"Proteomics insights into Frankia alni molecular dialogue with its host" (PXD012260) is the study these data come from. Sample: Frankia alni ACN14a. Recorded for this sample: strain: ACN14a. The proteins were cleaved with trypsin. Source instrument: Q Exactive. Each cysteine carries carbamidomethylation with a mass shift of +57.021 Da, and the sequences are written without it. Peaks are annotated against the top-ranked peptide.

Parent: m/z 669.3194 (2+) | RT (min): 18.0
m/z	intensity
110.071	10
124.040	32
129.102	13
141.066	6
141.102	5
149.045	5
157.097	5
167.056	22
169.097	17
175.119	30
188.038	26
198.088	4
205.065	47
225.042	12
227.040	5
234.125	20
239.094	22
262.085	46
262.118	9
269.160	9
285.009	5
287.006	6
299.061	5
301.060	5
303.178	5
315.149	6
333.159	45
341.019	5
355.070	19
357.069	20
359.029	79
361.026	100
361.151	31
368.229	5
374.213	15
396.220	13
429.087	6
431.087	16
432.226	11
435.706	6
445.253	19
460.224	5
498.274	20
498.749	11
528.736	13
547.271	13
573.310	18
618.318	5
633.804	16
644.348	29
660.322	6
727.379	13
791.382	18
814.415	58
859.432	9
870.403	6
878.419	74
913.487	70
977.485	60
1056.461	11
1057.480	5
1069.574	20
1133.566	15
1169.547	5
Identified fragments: y1 +R 175.119, y2 +Q 303.178, y3 +A 374.213, y4 +A 445.253, y5 +Q 573.310, y6 +A 644.348, y7 +M[Oxidation] 791.382, y8 +S 878.419, y9 +V 977.485, y11 +GV 1133.566, b2 +GM[Oxidation] 205.065, b3 +G 262.085, b4 +V 361.151, b5 +V 460.224, y8-CH4SO 814.415, y9-CH4SO 913.487, y11-CH4SO 1069.574, b2-CH4SO 141.066, b3-CH4SO 198.088, a4 333.159, a5 432.226, p-H2O(2+) 660.322
Call: GM[Oxidation]GVVSM[Oxidation]AQAAQR (99%)
PTMs: oxidation on M2 and oxidation on M7; Molecular formula: C52H92N18O19S2; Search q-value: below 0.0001; Source protein: Oxidoreductase (FRAAL4040, Q0RII6)